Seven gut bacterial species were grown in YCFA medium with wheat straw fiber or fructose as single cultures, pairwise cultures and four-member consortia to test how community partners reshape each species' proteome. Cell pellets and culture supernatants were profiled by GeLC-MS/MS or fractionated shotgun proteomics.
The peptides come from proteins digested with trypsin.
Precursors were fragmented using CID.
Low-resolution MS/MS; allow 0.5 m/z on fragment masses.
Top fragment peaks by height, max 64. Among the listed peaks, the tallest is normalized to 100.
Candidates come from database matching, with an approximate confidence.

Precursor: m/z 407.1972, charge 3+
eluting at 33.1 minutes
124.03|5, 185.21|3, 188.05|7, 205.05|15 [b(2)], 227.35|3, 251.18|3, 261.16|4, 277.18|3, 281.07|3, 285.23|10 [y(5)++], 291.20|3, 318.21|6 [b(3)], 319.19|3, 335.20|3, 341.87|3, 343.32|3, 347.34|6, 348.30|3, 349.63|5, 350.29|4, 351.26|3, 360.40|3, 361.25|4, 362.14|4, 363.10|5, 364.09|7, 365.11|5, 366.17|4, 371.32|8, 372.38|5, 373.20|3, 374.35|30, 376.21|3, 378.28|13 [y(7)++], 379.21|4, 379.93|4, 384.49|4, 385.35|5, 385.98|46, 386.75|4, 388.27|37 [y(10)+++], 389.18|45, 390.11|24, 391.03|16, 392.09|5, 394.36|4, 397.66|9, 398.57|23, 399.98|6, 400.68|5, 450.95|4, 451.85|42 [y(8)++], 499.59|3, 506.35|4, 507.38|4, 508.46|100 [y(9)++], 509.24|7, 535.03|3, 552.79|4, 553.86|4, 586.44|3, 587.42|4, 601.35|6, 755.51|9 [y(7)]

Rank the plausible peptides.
{"GM[Oxidation]LFADDHVAK": "99%"}

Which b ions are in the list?
b2 and b3.

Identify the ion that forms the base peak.
m/z 508.46 is y(9)++: the last 9 residues (LFADDHVAK), charge 2+.

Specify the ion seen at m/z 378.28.
m/z 378.28 is identified as y(7)++, representing the last 7 residues (ADDHVAK), charge 2+.